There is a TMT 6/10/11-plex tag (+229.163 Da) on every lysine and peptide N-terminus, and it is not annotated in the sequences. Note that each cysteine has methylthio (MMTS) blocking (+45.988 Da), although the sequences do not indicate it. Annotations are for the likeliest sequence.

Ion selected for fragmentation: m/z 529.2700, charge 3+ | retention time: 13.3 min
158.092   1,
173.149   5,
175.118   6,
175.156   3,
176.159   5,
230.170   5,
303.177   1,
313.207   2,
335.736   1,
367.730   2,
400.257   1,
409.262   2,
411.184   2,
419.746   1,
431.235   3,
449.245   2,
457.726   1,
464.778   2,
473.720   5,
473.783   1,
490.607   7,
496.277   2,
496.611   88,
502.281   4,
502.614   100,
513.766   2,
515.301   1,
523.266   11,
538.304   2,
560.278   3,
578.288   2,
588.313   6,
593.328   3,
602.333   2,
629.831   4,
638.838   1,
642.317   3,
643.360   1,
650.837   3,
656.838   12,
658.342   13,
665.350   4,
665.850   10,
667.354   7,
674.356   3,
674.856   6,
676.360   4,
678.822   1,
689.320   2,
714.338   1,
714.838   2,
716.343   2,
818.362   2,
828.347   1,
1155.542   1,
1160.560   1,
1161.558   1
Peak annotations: 175.118 -> y1 +R, 303.177 -> y2 +Q, 431.235 -> y3 +Q, 560.278 -> y4 +E, 689.320 -> y5 +E, 818.362 -> y6 +E, 588.313 -> y7++ +K, 411.184 -> b1 +T[+79.9663], 449.245 -> b3++ +KE, 513.766 -> b4++ +E, 578.288 -> b5++ +E, 642.317 -> b6++ +Q, 158.092 -> y1-NH3, 335.736 -> b2-H3PO4++, 400.257 -> b3-H3PO4++, 464.778 -> b4-H3PO4++, 593.328 -> b6-H3PO4++, 496.611 -> prec-H3PO4+++, 523.266 -> prec-H2O+++, 230.170 -> whole tag
Leading candidate: T[+79.9663]KEEEQQR
ID confidence: 99%
Mods: phosphorylation on T1
Share of listed intensity explained: 40%
Cleavages seen: 7 of 7
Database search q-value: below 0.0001
Measured neutral mass: 1584.788 Da
Residues the ladder does not order: none

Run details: Sample origin: Mus musculus. Sample details: strain: C57BL/6J; material: quadriceps muscle; extract: TiO2 phosphopeptide enrichment (acetyl-lysine flow-through); sex: female; mixed groups: young, aged, aged + Corylin, pooled reference. For digestion, trypsin was used. Recorded on Orbitrap Fusion Lumos.